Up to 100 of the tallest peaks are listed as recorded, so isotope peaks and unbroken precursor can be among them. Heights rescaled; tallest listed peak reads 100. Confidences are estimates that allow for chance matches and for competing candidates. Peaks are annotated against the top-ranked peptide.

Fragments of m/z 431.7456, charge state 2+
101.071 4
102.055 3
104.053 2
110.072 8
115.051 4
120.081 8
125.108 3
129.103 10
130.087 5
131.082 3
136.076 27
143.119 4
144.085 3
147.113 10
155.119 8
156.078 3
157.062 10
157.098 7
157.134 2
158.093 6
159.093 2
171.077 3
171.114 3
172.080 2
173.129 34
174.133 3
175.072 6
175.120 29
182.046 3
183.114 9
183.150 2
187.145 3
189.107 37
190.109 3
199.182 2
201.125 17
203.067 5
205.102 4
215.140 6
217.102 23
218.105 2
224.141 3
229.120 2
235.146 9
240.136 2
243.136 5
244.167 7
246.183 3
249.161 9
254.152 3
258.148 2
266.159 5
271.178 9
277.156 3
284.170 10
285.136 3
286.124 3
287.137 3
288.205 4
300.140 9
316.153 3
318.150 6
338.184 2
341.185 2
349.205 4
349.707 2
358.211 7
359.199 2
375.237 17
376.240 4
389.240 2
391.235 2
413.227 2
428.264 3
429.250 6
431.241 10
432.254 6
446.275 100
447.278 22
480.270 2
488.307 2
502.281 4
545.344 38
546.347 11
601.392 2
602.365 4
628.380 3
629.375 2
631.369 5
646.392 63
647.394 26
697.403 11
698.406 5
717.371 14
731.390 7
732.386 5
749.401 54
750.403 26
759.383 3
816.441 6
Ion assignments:
446.275,y4
646.392,y6
749.401,y7
545.344,y5
189.107,a2
173.129,int. TV-CO
175.120,y1
647.394,y6 isotope
750.403,y7 isotope
217.102,b2
447.278,y4 isotope
375.237,y3
201.125,int. TV
546.347,y5 isotope
183.114,int. TV-H2O
271.178,y2-NH3
300.140,b3-H2O
731.390,y7-H2O
358.211,y3-NH3
429.250,y4-NH3
158.093,y1-NH3
318.150,b3
288.205,y2
143.119,int. VA-CO
376.240,y3 isotope
428.264,y4-H2O
190.109,a2 isotope
628.380,y6-H2O
171.114,int. VA
174.133,int. TV-CO isotope
218.105,b2 isotope
240.136,int. VAS-H2O
258.148,int. VAS
Putative peptide: LCTVASLR
Estimated probability: 99%
Other possibilities: nothing close
PTMs: none
Chemical formula: C36H67N11O11S
Calculated mass: 861.4742 Da
Bond coverage: 7 of 7
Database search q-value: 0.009
Neutral mass: 861.477 Da
Stretches of unproven order: none

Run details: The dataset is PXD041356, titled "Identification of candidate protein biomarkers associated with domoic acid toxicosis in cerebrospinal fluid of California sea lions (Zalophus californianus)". The sample derives from Zalophus californianus. Sample details: material: cerebrospinal fluid; setting: stranded animals in rehabilitation, collected post-mortem. Peptides were generated by digestion with trypsin. The experiment used Orbitrap Fusion Lumos as its mass spectrometer.